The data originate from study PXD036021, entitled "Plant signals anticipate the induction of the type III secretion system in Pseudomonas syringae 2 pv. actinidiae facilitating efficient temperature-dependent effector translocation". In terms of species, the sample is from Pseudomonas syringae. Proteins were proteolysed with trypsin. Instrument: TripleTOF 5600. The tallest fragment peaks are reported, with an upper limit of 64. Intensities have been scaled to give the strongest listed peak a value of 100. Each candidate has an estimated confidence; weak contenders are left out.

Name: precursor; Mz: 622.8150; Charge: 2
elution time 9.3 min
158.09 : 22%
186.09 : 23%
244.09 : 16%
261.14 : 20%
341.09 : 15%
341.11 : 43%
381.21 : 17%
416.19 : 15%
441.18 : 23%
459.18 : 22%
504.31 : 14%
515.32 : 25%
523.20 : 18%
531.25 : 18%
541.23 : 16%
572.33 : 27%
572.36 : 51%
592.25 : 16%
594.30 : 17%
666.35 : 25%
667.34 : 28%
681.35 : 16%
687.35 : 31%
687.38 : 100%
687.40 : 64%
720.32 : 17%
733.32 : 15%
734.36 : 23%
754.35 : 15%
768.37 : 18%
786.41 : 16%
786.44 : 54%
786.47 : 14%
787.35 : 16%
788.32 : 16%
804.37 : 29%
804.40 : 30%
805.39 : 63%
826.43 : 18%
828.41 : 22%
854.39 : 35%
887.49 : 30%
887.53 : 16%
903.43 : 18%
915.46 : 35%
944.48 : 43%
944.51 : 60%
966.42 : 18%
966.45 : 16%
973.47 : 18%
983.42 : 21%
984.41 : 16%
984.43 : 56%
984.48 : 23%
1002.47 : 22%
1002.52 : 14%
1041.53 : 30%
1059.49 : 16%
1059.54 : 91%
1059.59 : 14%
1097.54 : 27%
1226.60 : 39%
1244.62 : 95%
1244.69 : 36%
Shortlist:
1. NADGTVDGGLVAR, 99%
Modified residues: none
Elemental formula: C50H85N17O20
Mass error: -0.2 ppm
Matched intensity: 38%
Cleavages seen: 7 of 12
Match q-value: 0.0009
Explained peaks:
158.09 : 22% "a_2"
186.09 : 23% "b_2"
244.09 : 16% "int. ADG"
261.14 : 20% "?"
341.09 : 15% "?"
341.11 : 43% "b_4-NH3"
381.21 : 17% "?"
416.19 : 15% "?"
441.18 : 23% "b_5-H2O"
459.18 : 22% "b_5"
504.31 : 14% "?"
515.32 : 25% "y_5"
523.20 : 18% "?"
531.25 : 18% "?"
541.23 : 16% "b_6-NH3"
572.33 : 27% "?"
572.36 : 51% "y_6"
592.25 : 16% "?"
594.30 : 17% "?"
666.35 : 25% "?"
667.34 : 28% "?"
681.35 : 16% "?"
687.35 : 31% "?"
687.38 : 100% "y_7"
687.40 : 64% "?"
720.32 : 17% "?"
733.32 : 15% "?"
734.36 : 23% "?"
754.35 : 15% "?"
768.37 : 18% "?"
786.41 : 16% "?"
786.44 : 54% "y_8"
786.47 : 14% "?"
787.35 : 16% "?"
788.32 : 16% "?"
804.37 : 29% "?"
804.40 : 30% "?"
805.39 : 63% "?"
826.43 : 18% "?"
828.41 : 22% "?"
854.39 : 35% "?"
887.49 : 30% "y_9"
887.53 : 16% "?"
903.43 : 18% "?"
915.46 : 35% "?"
944.48 : 43% "?"
944.51 : 60% "y_10"
966.42 : 18% "?"
966.45 : 16% "?"
973.47 : 18% "?"
983.42 : 21% "?"
984.41 : 16% "?"
984.43 : 56% "?"
984.48 : 23% "?"
1002.47 : 22% "?"
1002.52 : 14% "?"
1041.53 : 30% "y_11-H2O"
1059.49 : 16% "?"
1059.54 : 91% "y_11"
1059.59 : 14% "?"
1097.54 : 27% "?"
1226.60 : 39% "?"
1244.62 : 95% "p"
1244.69 : 36% "?"